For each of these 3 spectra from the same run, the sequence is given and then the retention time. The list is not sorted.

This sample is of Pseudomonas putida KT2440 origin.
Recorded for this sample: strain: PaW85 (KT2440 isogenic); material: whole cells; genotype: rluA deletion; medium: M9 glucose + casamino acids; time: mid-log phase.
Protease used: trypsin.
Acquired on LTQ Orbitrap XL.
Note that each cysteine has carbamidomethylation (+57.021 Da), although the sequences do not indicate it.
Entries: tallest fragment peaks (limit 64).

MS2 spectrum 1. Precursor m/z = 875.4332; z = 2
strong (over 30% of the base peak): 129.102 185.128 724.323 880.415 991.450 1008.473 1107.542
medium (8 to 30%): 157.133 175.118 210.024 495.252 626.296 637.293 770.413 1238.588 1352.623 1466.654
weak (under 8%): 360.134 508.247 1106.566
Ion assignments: 175.118 [y1 +R]; 508.247 [y4 +GFE]; 637.293 [y5 +Q[Deamidated]]; 724.323 [y6 +S]; 880.415 [y8 +GV]; 1008.473 [y9 +Q]; 1107.542 [y10 +V]; 1238.588 [y11 +M]; 1352.623 [y12 +N]; 1466.654 [y13 +N]; 185.128 [b2 +AL]; 991.450 [y9-NH3]; 495.252 [b5-NH3]; 626.296 [b6-NH3]; 157.133 [a2]; 360.134 [internal NNM]
Best hit: ALVNNMVQGVSQ[Deamidated]GFER (prob. 98%)
RT (min): 150.4

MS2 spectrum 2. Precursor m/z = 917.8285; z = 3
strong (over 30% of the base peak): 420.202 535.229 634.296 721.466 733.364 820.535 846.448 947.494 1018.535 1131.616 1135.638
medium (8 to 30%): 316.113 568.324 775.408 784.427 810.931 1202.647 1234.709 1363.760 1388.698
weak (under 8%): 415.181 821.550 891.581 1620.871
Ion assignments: 420.202 [y3 +NMR]; 535.229 [y4 +N[Deamidated]]; 634.296 [y5 +V]; 733.364 [y6 +V]; 846.448 [y7 +L]; 947.494 [y8 +T]; 1018.535 [y9 +A]; 1131.616 [y10 +L]; 1202.647 [y11 +A]; 1388.698 [y13 +GE]; 721.466 [b7]; 820.535 [b8 +V]; 891.581 [b9 +A]; 1135.638 [b11 +ED]; 568.324 [b11++]; 1234.709 [b12 +V]; 1363.760 [b13 +E]; 775.408 [b15++ +GE]; 1620.871 [b16 +A]; 810.931 [b16++]; 316.113 [internal AED]; 415.181 [internal VAED]
Best hit: AGRPLLIVAEDVEGEALATLVVN[Deamidated]NMR (prob. 90%); AGRPLLIVAEDVEGEALATLVVNN[Deamidated]MR (prob. 10%)
Same sequence; the site is what is uncertain.
RT (min): 258.7

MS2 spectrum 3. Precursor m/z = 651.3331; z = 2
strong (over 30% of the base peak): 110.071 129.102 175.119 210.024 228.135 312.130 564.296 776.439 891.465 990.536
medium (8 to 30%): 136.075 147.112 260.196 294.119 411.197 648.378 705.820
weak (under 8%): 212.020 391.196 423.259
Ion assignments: 175.119 [y1 +R]; 648.378 [y6]; 776.439 [y7 +Q]; 891.465 [y8 +N[Deamidated]]; 990.536 [y9 +V]; 564.296 [y10++ +H]; 312.130 [b3 +SSH]; 411.197 [b4 +V]; 294.119 [b3-H2O]; 110.071 [immonium H]
Best hit: SSHVN[Deamidated]QGGFVLR (prob. 98%)
RT (min): 85.6